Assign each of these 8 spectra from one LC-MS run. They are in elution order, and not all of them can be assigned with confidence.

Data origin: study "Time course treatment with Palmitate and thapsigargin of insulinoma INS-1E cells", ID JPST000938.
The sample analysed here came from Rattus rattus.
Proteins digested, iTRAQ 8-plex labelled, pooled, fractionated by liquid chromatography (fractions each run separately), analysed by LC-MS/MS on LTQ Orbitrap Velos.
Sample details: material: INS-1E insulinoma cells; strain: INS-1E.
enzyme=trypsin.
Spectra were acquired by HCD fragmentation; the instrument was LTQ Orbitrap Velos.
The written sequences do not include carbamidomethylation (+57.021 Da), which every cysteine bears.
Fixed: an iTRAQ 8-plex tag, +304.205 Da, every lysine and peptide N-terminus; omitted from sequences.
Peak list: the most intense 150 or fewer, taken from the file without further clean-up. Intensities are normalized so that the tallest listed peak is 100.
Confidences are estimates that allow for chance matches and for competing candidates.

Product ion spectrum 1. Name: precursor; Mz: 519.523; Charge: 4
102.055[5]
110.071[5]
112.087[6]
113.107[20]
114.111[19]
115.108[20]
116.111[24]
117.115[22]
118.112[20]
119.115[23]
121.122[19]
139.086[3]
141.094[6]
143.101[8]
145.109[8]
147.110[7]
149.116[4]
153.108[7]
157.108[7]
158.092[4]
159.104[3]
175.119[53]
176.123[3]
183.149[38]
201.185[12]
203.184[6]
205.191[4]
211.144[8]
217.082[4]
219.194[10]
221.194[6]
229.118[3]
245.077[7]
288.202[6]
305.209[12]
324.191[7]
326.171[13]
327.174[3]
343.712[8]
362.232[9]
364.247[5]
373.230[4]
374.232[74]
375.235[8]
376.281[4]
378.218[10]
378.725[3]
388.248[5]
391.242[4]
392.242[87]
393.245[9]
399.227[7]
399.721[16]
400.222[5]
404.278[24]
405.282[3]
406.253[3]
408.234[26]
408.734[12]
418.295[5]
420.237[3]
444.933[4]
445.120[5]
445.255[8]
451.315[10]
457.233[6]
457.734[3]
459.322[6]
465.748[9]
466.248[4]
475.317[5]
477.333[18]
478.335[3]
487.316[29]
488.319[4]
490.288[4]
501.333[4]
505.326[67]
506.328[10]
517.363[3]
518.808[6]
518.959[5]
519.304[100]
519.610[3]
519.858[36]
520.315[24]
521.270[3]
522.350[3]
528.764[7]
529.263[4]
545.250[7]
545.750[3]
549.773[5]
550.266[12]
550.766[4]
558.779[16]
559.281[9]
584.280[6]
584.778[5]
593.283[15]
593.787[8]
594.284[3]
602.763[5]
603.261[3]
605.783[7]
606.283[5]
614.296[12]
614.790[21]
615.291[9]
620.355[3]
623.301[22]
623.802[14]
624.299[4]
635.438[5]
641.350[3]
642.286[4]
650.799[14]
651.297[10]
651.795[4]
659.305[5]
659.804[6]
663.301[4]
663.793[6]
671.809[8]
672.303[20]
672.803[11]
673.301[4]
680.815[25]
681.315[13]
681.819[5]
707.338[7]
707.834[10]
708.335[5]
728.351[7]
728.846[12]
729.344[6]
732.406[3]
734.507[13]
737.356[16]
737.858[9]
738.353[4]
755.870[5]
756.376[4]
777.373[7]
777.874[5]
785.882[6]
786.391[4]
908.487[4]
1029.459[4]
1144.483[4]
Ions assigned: [(175.119, "y1 +R"), (343.712, "y5^2"), (408.234, "y6^2 +E"), (465.748, "y7^2 +D"), (558.779, "y9^2 +GE"), (623.301, "y10^2 +E"), (680.815, "y11^2 +D"), (737.356, "y12^2 +L"), (785.882, "y13^2 +P"), (392.242, "b1 +S"), (505.326, "b2 +I"), (157.108, "y1-H2O"), (158.092, "y1-NH3"), (399.227, "y6-H2O^2"), (399.721, "y6-NH3^2"), (457.233, "y7-NH3^2"), (549.773, "y9-H2O^2"), (550.266, "y9-NH3^2"), (614.296, "y10-H2O^2"), (614.790, "y10-NH3^2"), (671.809, "y11-H2O^2"), (672.303, "y11-NH3^2"), (728.351, "y12-H2O^2"), (728.846, "y12-NH3^2"), (777.373, "y13-NH3^2"), (364.247, "a1"), (477.333, "a2"), (183.149, "internal IP-CO"), (211.144, "internal IP"), (217.082, "internal DE-CO"), (229.118, "internal LD"), (245.077, "internal DE"), (326.171, "internal PLD"), (102.055, "immonium E"), (112.087, "immonium R-NH3"), (305.209, "cleaved tag"), (113.107, "reporter ion"), (114.111, "reporter ion"), (115.108, "reporter ion"), (116.111, "reporter ion"), (117.115, "reporter ion"), (118.112, "reporter ion"), (119.115, "reporter ion"), (121.122, "reporter ion"), (176.123, "y1+i"), (327.174, "internal PLD+i"), (393.245, "b1+i"), (400.222, "y6-NH3^2+i"), (408.734, "y6^2+i"), (457.734, "y7-NH3^2+i"), (466.248, "y7^2+i"), (478.335, "a2+i"), (506.328, "b2+i"), (550.766, "y9-NH3^2+i"), (559.281, "y9^2+i"), (615.291, "y10-NH3^2+i"), (623.802, "y10^2+i"), (624.299, "y10^2+2i"), (672.803, "y11-NH3^2+i"), (673.301, "y11-NH3^2+2i"), (681.315, "y11^2+i"), (681.819, "y11^2+2i"), (729.344, "y12-NH3^2+i"), (737.858, "y12^2+i"), (738.353, "y12^2+2i"), (777.874, "y13-NH3^2+i"), (786.391, "y13^2+i")]
Possible identities: {"SIPLDEGEDEAQRRR": "probable"}
Molecular formula: C78[13C]7H143N28[15N]O31 | Residues whose order the peaks leave open: G7-E8, A11-R14

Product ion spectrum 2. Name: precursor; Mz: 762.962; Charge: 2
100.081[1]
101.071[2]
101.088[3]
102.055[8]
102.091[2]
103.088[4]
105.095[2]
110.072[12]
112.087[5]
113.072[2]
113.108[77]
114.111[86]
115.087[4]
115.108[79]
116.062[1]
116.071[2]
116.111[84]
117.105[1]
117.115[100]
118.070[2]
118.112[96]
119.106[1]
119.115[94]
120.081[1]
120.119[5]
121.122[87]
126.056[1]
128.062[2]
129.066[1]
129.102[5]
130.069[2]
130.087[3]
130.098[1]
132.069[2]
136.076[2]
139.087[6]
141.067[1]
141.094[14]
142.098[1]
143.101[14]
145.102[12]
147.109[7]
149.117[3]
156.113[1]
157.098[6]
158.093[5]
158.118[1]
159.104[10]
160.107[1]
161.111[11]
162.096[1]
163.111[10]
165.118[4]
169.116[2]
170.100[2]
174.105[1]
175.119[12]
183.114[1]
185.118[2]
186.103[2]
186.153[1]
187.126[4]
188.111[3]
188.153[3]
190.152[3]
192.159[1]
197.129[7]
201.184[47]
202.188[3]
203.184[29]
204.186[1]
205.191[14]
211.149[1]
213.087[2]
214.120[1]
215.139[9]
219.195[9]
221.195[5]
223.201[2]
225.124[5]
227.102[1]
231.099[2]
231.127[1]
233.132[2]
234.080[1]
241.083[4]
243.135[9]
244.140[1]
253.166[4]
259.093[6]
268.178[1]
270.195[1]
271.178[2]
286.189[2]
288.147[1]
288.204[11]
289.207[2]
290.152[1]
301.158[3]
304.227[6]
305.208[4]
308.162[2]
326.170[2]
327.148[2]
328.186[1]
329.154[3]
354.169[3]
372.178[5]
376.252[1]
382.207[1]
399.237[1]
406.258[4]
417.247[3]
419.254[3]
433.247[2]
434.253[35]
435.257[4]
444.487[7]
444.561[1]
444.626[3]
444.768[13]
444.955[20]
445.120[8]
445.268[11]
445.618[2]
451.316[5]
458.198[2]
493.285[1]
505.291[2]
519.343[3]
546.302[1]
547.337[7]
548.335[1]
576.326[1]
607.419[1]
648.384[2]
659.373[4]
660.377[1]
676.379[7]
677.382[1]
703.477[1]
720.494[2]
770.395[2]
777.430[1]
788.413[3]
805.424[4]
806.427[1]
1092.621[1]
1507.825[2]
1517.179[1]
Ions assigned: [(175.119, "y1 +R"), (288.204, "y2 +L"), (720.494, "y3 +K"), (434.253, "b1 +E"), (547.337, "b2 +I"), (676.379, "b3 +E"), (805.424, "b4 +E"), (158.093, "y1-NH3"), (270.195, "y2-H2O"), (271.178, "y2-NH3"), (703.477, "y3-NH3"), (406.258, "a1"), (519.343, "a2"), (648.384, "a3"), (777.430, "a4"), (102.055, "immonium E"), (112.087, "immonium R-NH3"), (305.208, "cleaved tag"), (113.108, "reporter ion"), (114.111, "reporter ion"), (115.108, "reporter ion"), (116.111, "reporter ion"), (117.105, "reporter ion"), (117.115, "reporter ion"), (118.112, "reporter ion"), (119.106, "reporter ion"), (119.115, "reporter ion"), (120.119, "reporter ion"), (121.122, "reporter ion"), (289.207, "y2+i"), (435.257, "b1+i"), (548.335, "b2+i"), (677.382, "b3+i"), (806.427, "b4+i")]
Possible identities: {"EIEEKLR": "favoured", "ELEELKR": "outside chance", "ELEEIRK": "outside chance"}

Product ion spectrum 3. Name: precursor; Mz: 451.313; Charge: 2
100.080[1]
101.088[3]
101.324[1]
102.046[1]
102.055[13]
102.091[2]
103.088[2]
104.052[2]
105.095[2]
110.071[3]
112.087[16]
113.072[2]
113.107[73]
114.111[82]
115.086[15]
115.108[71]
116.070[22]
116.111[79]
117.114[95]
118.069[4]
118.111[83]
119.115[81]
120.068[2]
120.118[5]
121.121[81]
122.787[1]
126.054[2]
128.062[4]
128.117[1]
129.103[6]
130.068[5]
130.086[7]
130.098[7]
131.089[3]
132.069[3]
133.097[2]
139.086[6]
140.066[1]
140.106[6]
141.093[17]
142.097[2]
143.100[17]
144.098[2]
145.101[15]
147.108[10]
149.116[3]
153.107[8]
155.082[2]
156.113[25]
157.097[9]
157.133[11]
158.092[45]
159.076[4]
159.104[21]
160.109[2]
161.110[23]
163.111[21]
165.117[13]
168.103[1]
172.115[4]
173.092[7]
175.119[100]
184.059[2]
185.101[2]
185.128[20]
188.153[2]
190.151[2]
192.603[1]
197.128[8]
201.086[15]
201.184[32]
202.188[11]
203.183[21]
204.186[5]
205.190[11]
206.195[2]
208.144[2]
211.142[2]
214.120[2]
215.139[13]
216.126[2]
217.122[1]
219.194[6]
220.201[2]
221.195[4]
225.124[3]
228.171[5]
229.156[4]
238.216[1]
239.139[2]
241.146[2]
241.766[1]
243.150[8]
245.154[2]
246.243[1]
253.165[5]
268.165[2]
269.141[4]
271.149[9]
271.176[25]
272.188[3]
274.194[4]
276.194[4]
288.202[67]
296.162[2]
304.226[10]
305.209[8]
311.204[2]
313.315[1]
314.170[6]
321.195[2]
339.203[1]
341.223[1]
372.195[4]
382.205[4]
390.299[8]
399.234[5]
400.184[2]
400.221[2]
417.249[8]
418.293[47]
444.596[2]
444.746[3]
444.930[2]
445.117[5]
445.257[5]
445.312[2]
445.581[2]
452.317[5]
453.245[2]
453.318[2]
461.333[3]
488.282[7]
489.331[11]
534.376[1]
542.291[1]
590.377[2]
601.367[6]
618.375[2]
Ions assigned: nothing assigned
Possible identities: no confident match

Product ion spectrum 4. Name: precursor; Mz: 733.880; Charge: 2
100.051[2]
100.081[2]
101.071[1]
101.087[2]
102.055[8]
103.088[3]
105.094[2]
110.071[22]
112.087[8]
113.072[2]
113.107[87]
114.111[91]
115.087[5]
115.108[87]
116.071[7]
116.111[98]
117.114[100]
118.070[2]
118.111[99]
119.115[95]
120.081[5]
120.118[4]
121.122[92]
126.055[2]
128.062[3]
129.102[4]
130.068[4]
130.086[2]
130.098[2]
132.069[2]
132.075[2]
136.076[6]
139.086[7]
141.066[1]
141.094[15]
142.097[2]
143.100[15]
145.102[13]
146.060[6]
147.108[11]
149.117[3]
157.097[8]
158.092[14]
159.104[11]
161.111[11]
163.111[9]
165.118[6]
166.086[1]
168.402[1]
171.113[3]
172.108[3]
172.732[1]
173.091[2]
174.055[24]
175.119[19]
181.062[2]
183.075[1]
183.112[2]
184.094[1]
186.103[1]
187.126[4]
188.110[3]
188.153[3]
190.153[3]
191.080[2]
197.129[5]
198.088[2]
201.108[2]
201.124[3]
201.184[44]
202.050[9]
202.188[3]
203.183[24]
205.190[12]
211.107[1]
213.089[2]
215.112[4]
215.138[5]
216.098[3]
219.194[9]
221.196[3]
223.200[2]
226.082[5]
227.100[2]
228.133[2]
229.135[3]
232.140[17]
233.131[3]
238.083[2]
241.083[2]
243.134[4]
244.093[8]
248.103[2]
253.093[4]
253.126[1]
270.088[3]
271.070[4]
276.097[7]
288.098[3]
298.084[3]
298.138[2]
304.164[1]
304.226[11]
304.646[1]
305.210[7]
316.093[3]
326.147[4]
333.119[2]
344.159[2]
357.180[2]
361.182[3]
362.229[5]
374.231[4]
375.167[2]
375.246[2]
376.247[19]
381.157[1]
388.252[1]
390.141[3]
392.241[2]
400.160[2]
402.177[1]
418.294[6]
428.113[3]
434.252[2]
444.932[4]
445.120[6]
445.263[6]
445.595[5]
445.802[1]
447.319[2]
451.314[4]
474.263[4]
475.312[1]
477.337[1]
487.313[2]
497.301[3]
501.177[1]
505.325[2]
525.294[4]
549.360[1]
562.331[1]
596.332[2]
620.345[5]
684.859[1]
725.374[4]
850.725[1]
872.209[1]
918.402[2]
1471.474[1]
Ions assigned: nothing assigned
Possible identities: unknown

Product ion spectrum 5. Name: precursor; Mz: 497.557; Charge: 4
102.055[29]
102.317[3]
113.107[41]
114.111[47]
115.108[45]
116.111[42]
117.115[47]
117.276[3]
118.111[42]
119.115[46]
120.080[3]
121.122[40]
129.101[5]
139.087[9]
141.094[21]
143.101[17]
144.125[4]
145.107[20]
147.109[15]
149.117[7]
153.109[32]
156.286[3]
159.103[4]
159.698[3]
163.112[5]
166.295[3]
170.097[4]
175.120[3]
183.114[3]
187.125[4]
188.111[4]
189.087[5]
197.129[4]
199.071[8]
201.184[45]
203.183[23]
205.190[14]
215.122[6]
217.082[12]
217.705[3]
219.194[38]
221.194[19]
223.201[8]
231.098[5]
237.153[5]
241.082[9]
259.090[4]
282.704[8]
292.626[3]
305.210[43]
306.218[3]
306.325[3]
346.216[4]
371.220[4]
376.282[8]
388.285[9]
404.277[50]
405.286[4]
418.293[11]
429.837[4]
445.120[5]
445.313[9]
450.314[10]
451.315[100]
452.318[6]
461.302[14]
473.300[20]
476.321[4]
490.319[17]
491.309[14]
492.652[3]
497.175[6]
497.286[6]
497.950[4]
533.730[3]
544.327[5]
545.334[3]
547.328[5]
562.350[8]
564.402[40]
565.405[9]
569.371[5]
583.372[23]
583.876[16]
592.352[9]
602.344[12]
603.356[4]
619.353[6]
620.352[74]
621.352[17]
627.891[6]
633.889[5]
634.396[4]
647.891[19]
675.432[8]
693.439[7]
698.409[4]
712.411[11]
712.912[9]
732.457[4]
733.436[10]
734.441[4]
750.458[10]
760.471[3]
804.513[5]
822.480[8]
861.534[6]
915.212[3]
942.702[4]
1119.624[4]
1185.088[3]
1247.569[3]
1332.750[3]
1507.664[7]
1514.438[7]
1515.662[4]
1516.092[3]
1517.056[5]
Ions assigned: [(451.315, "y1 +K"), (564.402, "y2 +L"), (282.704, "y2^2"), (693.439, "y3 +E"), (822.480, "y4 +E"), (627.891, "y5^2 +K"), (404.277, "b1 +V"), (491.309, "b2 +S"), (620.352, "b3 +E"), (733.436, "b4 +L"), (583.372, "b5^2 +K"), (647.891, "b6^2 +E"), (712.411, "b7^2 +E"), (675.432, "y3-H2O"), (473.300, "b2-H2O"), (602.344, "b3-H2O"), (376.282, "a1"), (592.352, "a3"), (102.055, "immonium E"), (305.210, "cleaved tag"), (113.107, "reporter ion"), (114.111, "reporter ion"), (115.108, "reporter ion"), (116.111, "reporter ion"), (117.115, "reporter ion"), (118.111, "reporter ion"), (119.115, "reporter ion"), (121.122, "reporter ion"), (306.218, "cleaved tag+i"), (405.286, "b1+i"), (452.318, "y1+i"), (565.405, "y2+i"), (583.876, "b5^2+i"), (603.356, "b3-H2O+i"), (621.352, "b3+i"), (712.912, "b7^2+i"), (734.441, "b4+i")]
Possible identities: {"VSELKEELK": "probable"}
Molecular formula: C68[13C]21H155N20[15N]3O26 | Residues whose order the peaks leave open: none

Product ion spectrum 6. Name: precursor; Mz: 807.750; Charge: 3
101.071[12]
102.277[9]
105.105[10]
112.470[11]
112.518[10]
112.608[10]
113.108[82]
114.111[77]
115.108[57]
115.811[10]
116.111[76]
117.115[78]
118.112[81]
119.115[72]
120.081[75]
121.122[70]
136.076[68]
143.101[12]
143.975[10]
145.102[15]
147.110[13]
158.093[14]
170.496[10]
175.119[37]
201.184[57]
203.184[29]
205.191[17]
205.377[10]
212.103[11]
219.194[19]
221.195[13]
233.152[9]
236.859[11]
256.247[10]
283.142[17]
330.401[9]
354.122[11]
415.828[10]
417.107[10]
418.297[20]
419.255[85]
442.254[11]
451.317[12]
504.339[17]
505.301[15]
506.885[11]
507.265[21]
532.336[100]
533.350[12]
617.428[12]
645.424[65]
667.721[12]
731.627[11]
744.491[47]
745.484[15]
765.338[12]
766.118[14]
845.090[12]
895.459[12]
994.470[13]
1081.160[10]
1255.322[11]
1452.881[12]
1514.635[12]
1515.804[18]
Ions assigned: nothing assigned
Possible identities: none found

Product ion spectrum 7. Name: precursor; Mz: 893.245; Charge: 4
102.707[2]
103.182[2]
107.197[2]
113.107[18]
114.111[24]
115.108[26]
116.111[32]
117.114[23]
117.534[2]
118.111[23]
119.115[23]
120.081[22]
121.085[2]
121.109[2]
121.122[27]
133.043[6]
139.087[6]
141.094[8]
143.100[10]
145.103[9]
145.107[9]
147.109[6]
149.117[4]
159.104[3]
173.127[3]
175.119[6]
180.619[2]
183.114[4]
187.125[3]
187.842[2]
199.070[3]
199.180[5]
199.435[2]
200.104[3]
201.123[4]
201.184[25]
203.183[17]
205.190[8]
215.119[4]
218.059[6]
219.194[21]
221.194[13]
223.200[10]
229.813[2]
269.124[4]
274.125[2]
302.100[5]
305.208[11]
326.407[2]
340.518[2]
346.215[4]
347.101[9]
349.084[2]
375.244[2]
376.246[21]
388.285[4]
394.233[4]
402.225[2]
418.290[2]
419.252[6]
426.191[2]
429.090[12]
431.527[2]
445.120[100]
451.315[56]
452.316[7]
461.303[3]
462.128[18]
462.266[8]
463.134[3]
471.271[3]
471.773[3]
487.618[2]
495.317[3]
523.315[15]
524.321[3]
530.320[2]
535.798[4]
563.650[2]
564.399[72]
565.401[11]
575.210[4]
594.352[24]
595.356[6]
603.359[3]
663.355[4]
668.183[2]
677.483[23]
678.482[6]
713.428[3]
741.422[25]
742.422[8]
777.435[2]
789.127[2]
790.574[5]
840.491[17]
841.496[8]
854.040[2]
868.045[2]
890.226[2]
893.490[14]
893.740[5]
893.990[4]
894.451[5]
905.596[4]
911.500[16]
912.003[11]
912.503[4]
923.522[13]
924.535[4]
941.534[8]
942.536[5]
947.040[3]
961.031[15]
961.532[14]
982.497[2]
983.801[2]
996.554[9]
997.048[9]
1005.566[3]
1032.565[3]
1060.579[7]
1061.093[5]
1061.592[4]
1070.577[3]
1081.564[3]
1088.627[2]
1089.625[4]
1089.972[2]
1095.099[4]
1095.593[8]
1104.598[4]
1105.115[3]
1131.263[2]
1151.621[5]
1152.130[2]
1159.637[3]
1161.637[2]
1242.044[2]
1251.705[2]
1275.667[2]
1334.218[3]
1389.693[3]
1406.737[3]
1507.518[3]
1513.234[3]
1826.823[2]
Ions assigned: [(451.315, "y1 +K"), (564.399, "y2 +I"), (941.534, "y14^2"), (1389.693, "y22^2"), (996.554, "b14^2"), (1089.625, "b16^2 +VS"), (1161.637, "b18^2 +GS"), (1081.564, "y17-H2O^2"), (305.208, "cleaved tag"), (113.107, "reporter ion"), (114.111, "reporter ion"), (115.108, "reporter ion"), (116.111, "reporter ion"), (117.114, "reporter ion"), (118.111, "reporter ion"), (119.115, "reporter ion"), (121.109, "reporter ion"), (121.122, "reporter ion"), (452.316, "y1+i"), (565.401, "y2+i"), (997.048, "b14^2+i")]
Possible identities: {"FINLYGLQHQGIFRVSGSQVEVNDIK": "favoured"}

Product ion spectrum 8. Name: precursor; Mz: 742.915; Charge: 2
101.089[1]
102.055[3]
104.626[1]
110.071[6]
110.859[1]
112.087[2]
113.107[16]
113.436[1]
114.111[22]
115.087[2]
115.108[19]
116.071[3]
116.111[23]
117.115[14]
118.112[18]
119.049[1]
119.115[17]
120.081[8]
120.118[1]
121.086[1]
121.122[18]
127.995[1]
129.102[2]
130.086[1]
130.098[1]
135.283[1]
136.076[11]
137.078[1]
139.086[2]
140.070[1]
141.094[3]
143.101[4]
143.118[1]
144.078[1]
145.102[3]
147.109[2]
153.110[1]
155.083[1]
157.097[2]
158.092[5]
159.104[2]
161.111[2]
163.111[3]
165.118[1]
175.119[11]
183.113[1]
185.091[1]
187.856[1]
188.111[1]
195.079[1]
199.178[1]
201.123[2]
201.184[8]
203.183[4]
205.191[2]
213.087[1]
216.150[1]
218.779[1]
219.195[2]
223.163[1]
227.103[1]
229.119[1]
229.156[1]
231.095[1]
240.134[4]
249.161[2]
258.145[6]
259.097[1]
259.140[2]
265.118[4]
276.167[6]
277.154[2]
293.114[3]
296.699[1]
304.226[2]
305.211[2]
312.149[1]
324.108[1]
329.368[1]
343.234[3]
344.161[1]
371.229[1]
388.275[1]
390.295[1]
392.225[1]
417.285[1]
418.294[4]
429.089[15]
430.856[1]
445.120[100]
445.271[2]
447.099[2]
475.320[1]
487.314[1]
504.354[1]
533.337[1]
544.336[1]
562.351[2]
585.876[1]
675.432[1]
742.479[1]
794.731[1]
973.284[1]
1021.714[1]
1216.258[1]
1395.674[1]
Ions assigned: nothing assigned
Possible identities: unidentified